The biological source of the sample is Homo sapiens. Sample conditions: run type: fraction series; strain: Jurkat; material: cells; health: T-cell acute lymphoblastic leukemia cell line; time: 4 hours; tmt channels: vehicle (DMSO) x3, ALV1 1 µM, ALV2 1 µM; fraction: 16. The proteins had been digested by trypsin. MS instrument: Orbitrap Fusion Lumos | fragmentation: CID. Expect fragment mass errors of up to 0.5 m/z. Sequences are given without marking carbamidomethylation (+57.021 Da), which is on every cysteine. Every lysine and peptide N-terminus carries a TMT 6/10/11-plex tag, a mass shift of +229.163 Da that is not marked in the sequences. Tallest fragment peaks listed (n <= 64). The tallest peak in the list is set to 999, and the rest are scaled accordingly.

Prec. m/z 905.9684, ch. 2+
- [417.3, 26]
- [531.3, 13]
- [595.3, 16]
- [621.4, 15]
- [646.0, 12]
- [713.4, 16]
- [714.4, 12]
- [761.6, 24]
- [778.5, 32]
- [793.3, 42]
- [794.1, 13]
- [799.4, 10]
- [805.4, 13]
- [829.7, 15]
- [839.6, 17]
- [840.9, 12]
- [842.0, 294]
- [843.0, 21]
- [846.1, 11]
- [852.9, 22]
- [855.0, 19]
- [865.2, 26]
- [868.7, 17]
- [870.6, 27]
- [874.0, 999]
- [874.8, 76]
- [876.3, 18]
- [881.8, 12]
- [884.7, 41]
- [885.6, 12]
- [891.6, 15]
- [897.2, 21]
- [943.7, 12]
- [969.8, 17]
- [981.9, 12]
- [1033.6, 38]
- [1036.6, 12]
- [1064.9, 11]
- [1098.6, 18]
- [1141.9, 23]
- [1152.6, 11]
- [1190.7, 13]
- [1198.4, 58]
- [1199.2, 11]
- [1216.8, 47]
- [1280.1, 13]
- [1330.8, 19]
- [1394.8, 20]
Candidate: M(ox)AFPLLDM(ox)VDLER
Confidence: highly likely
PTMs: oxidation on M1 and oxidation on M8 | Formula: C77[13C]4H132N17[15N]O24S2 | Calculated monoisotopic mass: 1809.9208 Da | Mass error: +0.8 ppm | Intensity explained: 8% | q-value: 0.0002 | Protein match: Haloacid dehalogenase-like hydrolase domain-containing 5 (HDHD5, Q9BXW7) | Residues: 162-174 | Residues the ladder does not order: M1-F3, P4-D7, M8-D10, L11-R13
Labelled peaks: {"y3": 417.3, "y6": 778.5, "precursor-H2O 2+": 897.2, "b7": 1033.6, "y10": 1216.8, "b10": 1394.8}